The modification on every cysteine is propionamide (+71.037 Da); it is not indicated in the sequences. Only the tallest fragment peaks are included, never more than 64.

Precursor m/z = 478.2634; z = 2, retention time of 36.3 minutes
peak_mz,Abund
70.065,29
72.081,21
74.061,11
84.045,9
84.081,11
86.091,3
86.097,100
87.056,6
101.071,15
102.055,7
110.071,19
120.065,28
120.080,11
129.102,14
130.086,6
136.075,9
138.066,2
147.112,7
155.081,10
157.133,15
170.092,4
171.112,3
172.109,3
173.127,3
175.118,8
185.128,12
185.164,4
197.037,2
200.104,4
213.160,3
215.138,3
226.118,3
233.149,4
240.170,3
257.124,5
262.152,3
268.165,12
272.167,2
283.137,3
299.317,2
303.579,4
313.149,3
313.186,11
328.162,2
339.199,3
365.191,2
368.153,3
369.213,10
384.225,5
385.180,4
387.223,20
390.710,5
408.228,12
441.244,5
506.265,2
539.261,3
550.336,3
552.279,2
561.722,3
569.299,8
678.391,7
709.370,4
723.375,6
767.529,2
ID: ALQAGQPGLT
P(correct): 0.99
Not ruled out: n/a
Precursor mass error: -1.3 ppm
Share of listed intensity explained: 63%
Termini: one end was not made by the enzyme
Order not fixed by the main ion series: A1-L2, P7-G8
Ions assigned: 120.065 (y1); 233.149 (y2); 387.223 (y4); 185.128 (b2); 313.186 (b3); 384.225 (b4); 441.244 (b5); 569.299 (b6); 723.375 (b8); 102.055 (y1-H2O); 215.138 (y2-H2O); 369.213 (y4-H2O); 552.279 (b6-NH3); 157.133 (a2); 155.081 (int PG); 171.112 (int GL); 172.109 (int QA-CO); 200.104 (int QA); 226.118 (int QP); 257.124 (int QAG); 268.165 (int PGL); 283.137 (int GQP); 385.180 (int QAGQ); 70.065 (immonium P); 74.061 (immonium T); 84.045 (immonium Q-NH3); 86.097 (immonium L/I); 101.071 (immonium Q)

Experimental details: Origin (species): Bos taurus. The enzyme used for digestion was trypsin. The peptides were measured on Q Exactive HF.